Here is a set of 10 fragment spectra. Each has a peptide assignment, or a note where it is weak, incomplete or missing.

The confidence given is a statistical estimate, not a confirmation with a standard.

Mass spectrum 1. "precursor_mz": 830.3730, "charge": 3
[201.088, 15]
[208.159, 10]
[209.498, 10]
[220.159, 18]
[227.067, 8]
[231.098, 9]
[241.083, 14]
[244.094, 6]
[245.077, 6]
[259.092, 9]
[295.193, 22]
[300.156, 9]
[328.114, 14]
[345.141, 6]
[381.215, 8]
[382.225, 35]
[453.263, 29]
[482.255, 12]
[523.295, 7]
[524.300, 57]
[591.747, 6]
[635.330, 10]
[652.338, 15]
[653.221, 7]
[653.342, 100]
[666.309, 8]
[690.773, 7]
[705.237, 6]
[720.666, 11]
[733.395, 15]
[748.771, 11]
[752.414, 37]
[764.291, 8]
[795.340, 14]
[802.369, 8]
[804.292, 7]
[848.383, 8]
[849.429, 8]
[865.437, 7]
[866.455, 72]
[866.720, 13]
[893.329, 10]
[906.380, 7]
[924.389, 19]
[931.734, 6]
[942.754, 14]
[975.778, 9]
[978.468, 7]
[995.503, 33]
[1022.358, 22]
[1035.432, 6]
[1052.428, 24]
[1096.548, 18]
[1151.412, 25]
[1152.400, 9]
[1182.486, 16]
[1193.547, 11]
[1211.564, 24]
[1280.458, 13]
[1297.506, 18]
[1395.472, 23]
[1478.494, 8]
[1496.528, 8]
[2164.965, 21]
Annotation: none
Candidate peptides: unidentified

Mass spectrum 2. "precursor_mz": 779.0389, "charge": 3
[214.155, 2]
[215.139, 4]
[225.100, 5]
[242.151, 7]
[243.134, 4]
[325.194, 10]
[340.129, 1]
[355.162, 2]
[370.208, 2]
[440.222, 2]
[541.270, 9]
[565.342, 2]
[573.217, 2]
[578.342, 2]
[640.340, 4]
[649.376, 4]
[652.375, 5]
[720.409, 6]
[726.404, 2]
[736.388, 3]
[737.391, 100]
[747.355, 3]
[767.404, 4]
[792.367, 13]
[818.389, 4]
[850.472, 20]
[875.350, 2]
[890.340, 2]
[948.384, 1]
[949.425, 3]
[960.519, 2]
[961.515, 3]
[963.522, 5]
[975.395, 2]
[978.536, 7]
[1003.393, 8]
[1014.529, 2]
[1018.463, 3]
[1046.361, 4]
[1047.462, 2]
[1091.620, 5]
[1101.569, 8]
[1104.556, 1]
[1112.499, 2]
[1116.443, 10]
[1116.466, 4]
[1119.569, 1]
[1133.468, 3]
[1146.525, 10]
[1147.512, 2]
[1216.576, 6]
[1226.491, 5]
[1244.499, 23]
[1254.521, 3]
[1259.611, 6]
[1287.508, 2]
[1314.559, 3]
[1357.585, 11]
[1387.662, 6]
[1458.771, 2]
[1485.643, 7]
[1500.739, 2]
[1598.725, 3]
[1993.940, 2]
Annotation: int. QL-CO at 214.155 | int. QL at 242.151 | y3 at 325.194 | int. PEQ at 355.162 | int. QLQ at 370.208 | y4 at 440.222 | y5 at 541.270 | y6 at 640.340 | y7 at 737.391 | b8-H3PO4 at 792.367 | y8 at 850.472 | b8 at 890.340 | y9-H2O at 960.519 | y9-NH3 at 961.515 | y9 at 978.536 | b10-H3PO4 at 1018.463 | y10 at 1091.620 | b10 at 1116.443 | b11-H3PO4 at 1146.525 | b11-H2O at 1226.491 | b11 at 1244.499 | b12-H3PO4 at 1259.611 | b12 at 1357.585 | b13-H3PO4 at 1387.662 | b13 at 1485.643 | b14-H3PO4 at 1500.739 | b14 at 1598.725
Candidate peptides: {"VVNTDHGS[Phospho]PEQLQIPVTDSGR[Label:13C(6)]": "good", "VVNT[Phospho]DHGSPEQLQIPVTDSGR[Label:13C(6)]": "speculative"}
Mods: phosphorylation on S8 and a heavy SILAC label on R21 | Cleavages seen: 10 of 20

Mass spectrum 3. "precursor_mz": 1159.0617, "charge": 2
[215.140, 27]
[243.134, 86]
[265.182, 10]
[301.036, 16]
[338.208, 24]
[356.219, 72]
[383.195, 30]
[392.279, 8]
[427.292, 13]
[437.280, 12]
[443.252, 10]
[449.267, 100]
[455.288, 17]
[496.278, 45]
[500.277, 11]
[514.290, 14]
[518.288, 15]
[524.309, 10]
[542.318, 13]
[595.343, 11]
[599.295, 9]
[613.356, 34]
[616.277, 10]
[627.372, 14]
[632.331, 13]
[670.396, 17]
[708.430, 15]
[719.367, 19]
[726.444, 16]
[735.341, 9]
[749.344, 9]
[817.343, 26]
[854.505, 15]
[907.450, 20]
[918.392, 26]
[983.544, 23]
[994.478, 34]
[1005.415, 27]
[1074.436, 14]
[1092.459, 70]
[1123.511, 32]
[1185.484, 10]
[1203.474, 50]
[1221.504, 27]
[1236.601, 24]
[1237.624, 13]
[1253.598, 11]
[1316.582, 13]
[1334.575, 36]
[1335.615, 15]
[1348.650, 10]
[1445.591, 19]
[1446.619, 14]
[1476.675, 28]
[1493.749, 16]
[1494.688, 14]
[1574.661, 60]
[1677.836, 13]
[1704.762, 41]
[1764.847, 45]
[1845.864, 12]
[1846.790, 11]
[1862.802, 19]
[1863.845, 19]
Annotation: a2 at 215.140 | b2 at 243.134 | y2 at 265.182 | b3-H2O at 338.208 | b3 at 356.219 | a4 at 427.292 | b4-H2O at 437.280 | y4 at 449.267 | b4 at 455.288 | y5-H3PO4 at 518.288 | b5-H2O at 524.309 | b5 at 542.318 | b6-H2O at 595.343 | b6 at 613.356 | y6-H3PO4 at 632.331 | b7-H2O at 708.430 | y7-H3PO4 at 719.367 | b7 at 726.444 | y7 at 817.343 | b8 at 854.505 | y9-H3PO4 at 907.450 | y8 at 918.392 | b9 at 983.544 | y10-H3PO4 at 994.478 | y9 at 1005.415 | y10-H2O at 1074.436 | y10 at 1092.459 | y11-H3PO4 at 1123.511 | y11-H2O at 1203.474 | y11 at 1221.504 | y12-H3PO4 at 1236.601 | y12-H2O at 1316.582 | y12 at 1334.575 | y13-H2O at 1445.591 | y13-NH3 at 1446.619 | y14-NH3 at 1574.661 | y16-H3PO4 at 1677.836 | y15 at 1704.762 | y17-H3PO4 at 1764.847
Candidate peptides: {"ELLVSALQELESSTSNS[Phospho]PSNK[Label:2H(4)]": "firm"}
Mods: phosphorylation on S17 and a SILAC label on K21 | Cleavages seen: 15 of 20

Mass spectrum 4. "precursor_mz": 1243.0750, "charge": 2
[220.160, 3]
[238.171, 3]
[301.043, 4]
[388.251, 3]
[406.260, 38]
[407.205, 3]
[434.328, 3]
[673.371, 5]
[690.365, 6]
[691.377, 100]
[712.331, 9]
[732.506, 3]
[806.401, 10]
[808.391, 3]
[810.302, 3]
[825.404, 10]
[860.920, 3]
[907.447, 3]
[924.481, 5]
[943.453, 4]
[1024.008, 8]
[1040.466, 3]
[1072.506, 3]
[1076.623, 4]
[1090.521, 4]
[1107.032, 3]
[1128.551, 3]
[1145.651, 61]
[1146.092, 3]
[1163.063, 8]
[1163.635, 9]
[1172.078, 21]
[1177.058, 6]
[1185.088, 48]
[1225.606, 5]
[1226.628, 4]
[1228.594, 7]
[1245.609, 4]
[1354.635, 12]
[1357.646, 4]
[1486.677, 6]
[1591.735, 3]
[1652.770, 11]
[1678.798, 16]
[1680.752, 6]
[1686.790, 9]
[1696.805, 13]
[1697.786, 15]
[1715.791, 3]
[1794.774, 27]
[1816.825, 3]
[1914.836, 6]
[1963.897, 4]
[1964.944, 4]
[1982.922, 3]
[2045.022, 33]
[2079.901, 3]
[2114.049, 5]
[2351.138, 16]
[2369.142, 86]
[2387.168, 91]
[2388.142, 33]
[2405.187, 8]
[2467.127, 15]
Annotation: y2-H2O at 220.160 | y2 at 238.171 | y4-H2O at 388.251 | y4 at 406.260 | y7-H2O at 673.371 | y7 at 691.377 | y8 at 806.401 | y9 at 943.453 | b19++ at 1040.466 | y10 at 1072.506 | y12 at 1228.594 | y13 at 1357.646 | y14 at 1486.677 | y16 at 1686.790 | b16-H3PO4 at 1696.805 | b16 at 1794.774 | y19 at 2045.022 | b19 at 2079.901 | y20-H3PO4 at 2114.049
Candidate peptides: {"TATS[Phospho]PK[Label:2H(4)]ETVEEGVEHDPGMPASK[Label:2H(4)]": "tentative", "T[Phospho]ATSPK[Label:2H(4)]ETVEEGVEHDPGMPASK[Label:2H(4)]": "tentative", "TAT[Phospho]SPK[Label:2H(4)]ETVEEGVEHDPGMPASK[Label:2H(4)]": "speculative"}

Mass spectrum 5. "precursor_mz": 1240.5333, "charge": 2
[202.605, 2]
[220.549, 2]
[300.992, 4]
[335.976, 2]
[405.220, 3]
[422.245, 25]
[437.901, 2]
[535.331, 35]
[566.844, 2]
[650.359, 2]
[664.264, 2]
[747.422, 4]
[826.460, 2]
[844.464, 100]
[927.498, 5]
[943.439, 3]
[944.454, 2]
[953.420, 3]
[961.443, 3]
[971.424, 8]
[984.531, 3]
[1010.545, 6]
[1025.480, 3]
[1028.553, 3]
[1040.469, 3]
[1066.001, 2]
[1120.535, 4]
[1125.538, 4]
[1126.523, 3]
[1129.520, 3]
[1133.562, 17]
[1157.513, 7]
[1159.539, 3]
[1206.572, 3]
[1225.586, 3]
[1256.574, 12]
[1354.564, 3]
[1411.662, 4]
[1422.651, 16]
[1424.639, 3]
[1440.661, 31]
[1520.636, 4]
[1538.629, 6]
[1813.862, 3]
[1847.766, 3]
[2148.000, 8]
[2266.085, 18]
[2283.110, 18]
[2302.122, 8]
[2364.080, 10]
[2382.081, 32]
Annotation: y4-NH3 at 405.220 | y4 at 422.245 | y5 at 535.331 | y6 at 650.359 | b7-H3PO4 at 664.264 | y7 at 747.422 | y8-H2O at 826.460 | y8 at 844.464 | y9-H3PO4 at 927.498 | b10-H3PO4 at 971.424 | y9 at 1025.480 | y10-H3PO4 at 1028.553 | y10 at 1126.523 | b11-H3PO4 at 1157.513 | y11 at 1225.586 | b12-H3PO4 at 1256.574 | b12 at 1354.564 | y12 at 1411.662 | b14-H3PO4 at 1538.629 | b17-H3PO4 at 1847.766 | y20-H3PO4 at 2148.000
Candidate peptides: {"SFS[Phospho]TGSDLGHWVTT[Phospho]PPDIPGSR[Label:13C(6)]": "tentative", "S[Phospho]FSTGSDLGHWVTT[Phospho]PPDIPGSR[Label:13C(6)]": "speculative", "SFSTGS[Phospho]DLGHWVTT[Phospho]PPDIPGSR[Label:13C(6)]": "speculative", "SFST[Phospho]GSDLGHWVTT[Phospho]PPDIPGSR[Label:13C(6)]": "speculative"}

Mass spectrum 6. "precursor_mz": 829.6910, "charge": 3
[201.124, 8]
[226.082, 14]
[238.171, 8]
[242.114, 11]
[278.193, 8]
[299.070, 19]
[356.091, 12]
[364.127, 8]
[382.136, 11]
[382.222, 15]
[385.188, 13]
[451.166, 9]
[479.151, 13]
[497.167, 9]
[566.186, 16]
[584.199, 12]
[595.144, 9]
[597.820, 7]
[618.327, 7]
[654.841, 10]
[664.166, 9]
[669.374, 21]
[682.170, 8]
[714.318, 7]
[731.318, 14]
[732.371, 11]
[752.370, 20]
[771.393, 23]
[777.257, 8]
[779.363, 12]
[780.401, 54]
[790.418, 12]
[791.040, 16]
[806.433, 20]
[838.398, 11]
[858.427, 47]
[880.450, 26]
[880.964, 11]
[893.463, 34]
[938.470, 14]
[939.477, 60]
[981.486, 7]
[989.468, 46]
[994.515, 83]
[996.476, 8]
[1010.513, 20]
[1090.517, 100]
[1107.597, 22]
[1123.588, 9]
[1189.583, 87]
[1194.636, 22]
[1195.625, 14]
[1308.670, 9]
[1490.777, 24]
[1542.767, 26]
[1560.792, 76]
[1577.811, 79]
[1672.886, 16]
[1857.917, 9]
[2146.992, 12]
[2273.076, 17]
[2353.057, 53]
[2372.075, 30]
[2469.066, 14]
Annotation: b2-NH3 at 226.082 | y2 at 238.171 | y4 at 382.222 | b5-NH3 at 595.144 | y12++ at 597.820 | y13++ at 654.841 | y7 at 669.374 | b6-NH3 at 682.170 | y8 at 806.433 | y16++ at 838.398 | y9 at 893.463 | y10 at 994.515 | y11 at 1107.597 | y12 at 1194.636 | y13 at 1308.670 | y15-H3PO4 at 1490.777 | y16-H3PO4 at 1577.811 | y21-H3PO4 at 2146.992
Candidate peptides: {"QNS[Phospho]SDSISS[Phospho]LNSITSHSSIGSSK[Label:2H(4)]": "tentative", "QNSS[Phospho]DSISS[Phospho]LNSITSHSSIGSSK[Label:2H(4)]": "speculative", "QNS[Phospho]SDSIS[Phospho]SLNSITSHSSIGSSK[Label:2H(4)]": "speculative", "QNSS[Phospho]DSIS[Phospho]SLNSITSHSSIGSSK[Label:2H(4)]": "speculative"}

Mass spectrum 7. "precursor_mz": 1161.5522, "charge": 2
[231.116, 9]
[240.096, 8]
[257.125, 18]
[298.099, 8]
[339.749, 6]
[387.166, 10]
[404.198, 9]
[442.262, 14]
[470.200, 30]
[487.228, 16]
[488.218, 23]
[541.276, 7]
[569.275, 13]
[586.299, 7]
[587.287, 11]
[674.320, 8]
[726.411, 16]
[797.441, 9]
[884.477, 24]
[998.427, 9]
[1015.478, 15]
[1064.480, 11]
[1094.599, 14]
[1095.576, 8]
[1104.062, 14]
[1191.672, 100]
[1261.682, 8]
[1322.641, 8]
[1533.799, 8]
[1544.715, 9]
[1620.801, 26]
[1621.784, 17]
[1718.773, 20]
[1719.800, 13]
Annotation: b2-NH3 at 240.096 | b2 at 257.125 | b3-NH3 at 387.166 | b3 at 404.198 | y3 at 442.262 | b4-H2O at 487.228 | b4-NH3 at 488.218 | b5-H2O at 586.299 | b5-NH3 at 587.287 | b6-NH3 at 674.320 | y6 at 726.411 | y7 at 797.441 | y8 at 884.477 | y10 at 1094.599 | y11 at 1191.672 | y15-H3PO4 at 1533.799 | y14 at 1544.715 | y16-H3PO4 at 1620.801 | y16 at 1718.773
Candidate peptides: {"QQFTVSSGES[Phospho]PPLSAGNIYQK[Label:2H(4)]": "good", "QQFTVSS[Phospho]GESPPLSAGNIYQK[Label:2H(4)]": "speculative"}
Mods: phosphorylation on S10 and a SILAC label on K21 | Cleavages seen: 10 of 20

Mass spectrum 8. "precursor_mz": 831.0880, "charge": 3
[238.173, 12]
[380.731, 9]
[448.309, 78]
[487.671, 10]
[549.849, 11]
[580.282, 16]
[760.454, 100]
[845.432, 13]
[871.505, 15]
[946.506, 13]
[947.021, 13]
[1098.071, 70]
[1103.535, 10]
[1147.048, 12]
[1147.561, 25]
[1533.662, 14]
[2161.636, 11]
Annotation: y2 at 238.173 | y7++ at 380.731 | y4 at 448.309 | b12-NH3++ at 580.282 | y7 at 760.454 | y18-H3PO4++ at 946.506 | y21-H3PO4++ at 1098.071 | y20++ at 1103.535 | y21++ at 1147.048
Candidate peptides: {"VVSSEGGR[Label:13C(6)]PSVDLS[Phospho]FQPSQPLSK[Label:2H(4)]": "tentative", "VVSSEGGR[Label:13C(6)]PS[Phospho]VDLSFQPSQPLSK[Label:2H(4)]": "speculative"}

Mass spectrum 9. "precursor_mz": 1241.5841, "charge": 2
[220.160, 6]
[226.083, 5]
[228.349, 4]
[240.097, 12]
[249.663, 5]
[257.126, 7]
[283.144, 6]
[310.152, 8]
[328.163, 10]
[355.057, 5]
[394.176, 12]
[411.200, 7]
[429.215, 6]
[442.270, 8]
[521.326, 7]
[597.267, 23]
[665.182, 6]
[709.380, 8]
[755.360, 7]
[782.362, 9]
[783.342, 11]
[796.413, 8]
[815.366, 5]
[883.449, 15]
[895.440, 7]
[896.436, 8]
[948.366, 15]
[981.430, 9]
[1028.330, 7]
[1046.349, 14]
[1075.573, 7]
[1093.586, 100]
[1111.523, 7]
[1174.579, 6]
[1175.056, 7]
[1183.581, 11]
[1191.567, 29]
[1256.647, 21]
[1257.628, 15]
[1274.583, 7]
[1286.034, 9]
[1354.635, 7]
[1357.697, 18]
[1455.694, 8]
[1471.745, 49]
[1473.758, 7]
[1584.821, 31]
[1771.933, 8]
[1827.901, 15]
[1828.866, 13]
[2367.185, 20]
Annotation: y2-H3PO4 at 220.160 | b2-NH3 at 240.097 | b2 at 257.126 | b3-H2O at 310.152 | b3 at 328.163 | b4-H2O at 411.200 | b4 at 429.215 | y5-H3PO4 at 521.326 | b6-NH3 at 597.267 | b7-H2O at 782.362 | b7-NH3 at 783.342 | y9-H3PO4 at 883.449 | b8-H2O at 895.440 | b8-NH3 at 896.436 | y9 at 981.430 | y11-H3PO4 at 1093.586 | b10-NH3 at 1111.523 | y11 at 1191.567 | y12-H3PO4 at 1256.647 | b11-NH3 at 1274.583 | y12 at 1354.635 | y13-H3PO4 at 1357.697 | y14-H3PO4 at 1471.745 | y15-H3PO4 at 1584.821
Candidate peptides: {"QQATQGWINTYPLSSGMSTIS[Phospho]K[Label:2H(4)]": "fair", "QQATQGWINTYPLSSGMS[Phospho]TISK[Label:2H(4)]": "speculative", "QQATQGWINTYPLSSGMST[Phospho]ISK[Label:2H(4)]": "speculative"}

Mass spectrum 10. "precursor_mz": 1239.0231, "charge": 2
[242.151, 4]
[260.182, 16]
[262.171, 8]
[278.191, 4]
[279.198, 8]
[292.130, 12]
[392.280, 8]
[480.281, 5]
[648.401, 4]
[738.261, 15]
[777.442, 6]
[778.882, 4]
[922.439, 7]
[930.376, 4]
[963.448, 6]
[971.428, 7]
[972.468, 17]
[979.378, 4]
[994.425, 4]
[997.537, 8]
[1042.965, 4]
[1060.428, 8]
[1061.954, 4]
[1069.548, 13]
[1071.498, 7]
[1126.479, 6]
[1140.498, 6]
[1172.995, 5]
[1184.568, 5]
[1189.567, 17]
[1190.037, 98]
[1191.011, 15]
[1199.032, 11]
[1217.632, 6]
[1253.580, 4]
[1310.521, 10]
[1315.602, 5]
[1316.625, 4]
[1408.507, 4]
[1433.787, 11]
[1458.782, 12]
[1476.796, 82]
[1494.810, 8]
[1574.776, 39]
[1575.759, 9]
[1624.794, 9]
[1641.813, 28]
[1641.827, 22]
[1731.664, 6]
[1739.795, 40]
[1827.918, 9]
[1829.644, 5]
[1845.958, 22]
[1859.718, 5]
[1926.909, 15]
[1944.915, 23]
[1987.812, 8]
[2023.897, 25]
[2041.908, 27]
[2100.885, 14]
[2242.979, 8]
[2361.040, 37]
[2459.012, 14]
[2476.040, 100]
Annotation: y2-NH3 at 262.171 | y2 at 279.198 | b2 at 292.130 | y3 at 392.280 | y5 at 648.401 | b6 at 738.261 | y6 at 777.442 | y15-H3PO4++ at 922.439 | b15-H3PO4++ at 930.376 | y15++ at 971.428 | y8 at 1069.548 | b9 at 1126.479 | y9 at 1184.568 | precursor-H3PO4++ at 1190.037 | y10-H3PO4 at 1253.580 | b11-H3PO4 at 1310.521 | b11 at 1408.507 | y13-H3PO4 at 1641.813 | b14-H3PO4 at 1731.664 | y13 at 1739.795 | b14 at 1829.644 | b15-H3PO4 at 1859.718 | b16-H3PO4 at 1987.812 | b17-H3PO4 at 2100.885
Candidate peptides: {"YQEDSDPER[Label:13C(6)]S[Phospho]DYEEQQLQK[Label:2H(4)]": "firm"}
Mods: a heavy SILAC label on R9, phosphorylation on S10 and a SILAC label on K19 | Cleavages seen: 10 of 18

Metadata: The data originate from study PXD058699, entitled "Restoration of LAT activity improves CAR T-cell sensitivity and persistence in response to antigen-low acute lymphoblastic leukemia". The sample under study is from Homo sapiens. The peptides come from proteins digested with trypsin. Which instrument? Q Exactive HF-X. Fragments with a clear isotope pattern were recalculated as singly charged ions.